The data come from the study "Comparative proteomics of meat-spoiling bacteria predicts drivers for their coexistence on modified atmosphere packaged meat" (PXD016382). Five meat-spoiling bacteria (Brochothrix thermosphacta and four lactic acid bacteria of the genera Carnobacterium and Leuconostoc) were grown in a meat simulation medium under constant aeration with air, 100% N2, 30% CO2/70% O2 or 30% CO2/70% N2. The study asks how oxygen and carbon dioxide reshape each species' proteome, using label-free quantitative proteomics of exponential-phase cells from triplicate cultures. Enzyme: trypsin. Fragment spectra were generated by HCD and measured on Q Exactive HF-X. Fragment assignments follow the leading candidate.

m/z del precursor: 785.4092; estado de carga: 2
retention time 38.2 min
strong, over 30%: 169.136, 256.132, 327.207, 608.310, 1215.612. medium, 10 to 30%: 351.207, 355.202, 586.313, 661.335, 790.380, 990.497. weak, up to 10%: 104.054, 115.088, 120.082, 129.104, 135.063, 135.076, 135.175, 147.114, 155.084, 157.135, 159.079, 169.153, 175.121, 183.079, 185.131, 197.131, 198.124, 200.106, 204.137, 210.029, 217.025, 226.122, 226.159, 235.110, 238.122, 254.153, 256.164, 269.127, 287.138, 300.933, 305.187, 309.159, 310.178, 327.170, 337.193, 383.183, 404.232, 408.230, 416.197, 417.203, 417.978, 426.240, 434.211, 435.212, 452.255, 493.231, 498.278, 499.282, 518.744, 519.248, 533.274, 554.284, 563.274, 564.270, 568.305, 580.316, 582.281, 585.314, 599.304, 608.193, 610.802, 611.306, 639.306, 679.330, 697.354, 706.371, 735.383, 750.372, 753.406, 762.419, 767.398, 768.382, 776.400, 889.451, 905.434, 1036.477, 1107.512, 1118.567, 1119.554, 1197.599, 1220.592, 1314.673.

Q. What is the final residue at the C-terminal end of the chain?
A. The residue is arginine (R).

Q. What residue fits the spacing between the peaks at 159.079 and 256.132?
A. Subtraction gives 97.053, which matches the residue mass of proline (P) (97.053).

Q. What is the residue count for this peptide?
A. Residues: 16.

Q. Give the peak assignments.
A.
* 175.121 = y(1) +R
* 404.232 = y(4) +SAA
* 533.274 = y(5) +E
* 661.335 = y(7) +GA
* 790.380 = y(8) +E
* 889.451 = y(9) +V
* 990.497 = y(10) +T
* 1118.567 = y(11) +Q
* 1215.612 = y(12) +P
* 608.310 = y(12)++
* 1314.673 = y(13) +V
* 706.371 = y(14)++ +P
* 159.079 = b(2) +TG
* 256.132 = b(3) +P
* 355.202 = b(4) +V
* 452.255 = b(5) +P
* 580.316 = b(6) +Q
* 1197.599 = y(12)-H2O
* 599.304 = y(12)-H2O++
* 238.122 = b(3)-H2O
* 337.193 = b(4)-H2O
* 762.419 = b(8)-H2O
* 327.207 = a(4)
* 776.400 = p-H2O++
* 155.084 = int. GP
* 169.136 = int. PV-CO
* 197.131 = int. PV
* 198.124 = int. PQ-CO
* 226.122 = int. PQ
* 254.153 = int. GPV
* 309.159 = int. PQT-H2O
* 327.170 = int. PQT
* 351.207 = int. GPVP
* 426.240 = int. VPQT

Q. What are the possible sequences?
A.
- TGPVPQTVEGAESAAR: 99%